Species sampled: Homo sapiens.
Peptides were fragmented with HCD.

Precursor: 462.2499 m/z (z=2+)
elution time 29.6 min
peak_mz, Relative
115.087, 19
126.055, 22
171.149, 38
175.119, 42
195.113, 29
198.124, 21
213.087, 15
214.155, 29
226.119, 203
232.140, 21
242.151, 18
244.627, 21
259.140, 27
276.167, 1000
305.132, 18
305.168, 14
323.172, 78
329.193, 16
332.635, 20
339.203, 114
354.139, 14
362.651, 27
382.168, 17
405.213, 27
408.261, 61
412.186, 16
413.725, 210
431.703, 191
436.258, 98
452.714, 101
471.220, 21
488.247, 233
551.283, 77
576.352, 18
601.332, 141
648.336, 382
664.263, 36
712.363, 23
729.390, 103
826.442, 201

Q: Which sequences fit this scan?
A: PPQIPDTR (confidence 0.99)

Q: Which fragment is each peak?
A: 175.119 is y1, 195.113 is b2, 198.124 is int(PQ-CO), 213.087 is int(PD), 214.155 is int(QI-CO), 226.119 is int(PQ), 242.151 is int(QI), 244.627 is y4++, 259.140 is y2-NH3, 276.167 is y2, 323.172 is b3, 339.203 is int(PQI), 405.213 is y7-NH3++, 408.261 is a4, 413.725 is y7++, 436.258 is b4, 471.220 is y4-NH3, 488.247 is y4, 551.283 is int(PQIPD), 601.332 is y5, 648.336 is b6, 712.363 is y6-NH3, 729.390 is y6, 826.442 is y7

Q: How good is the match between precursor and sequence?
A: From the calculated m/z, 462.2509, an error of -2.1 ppm follows.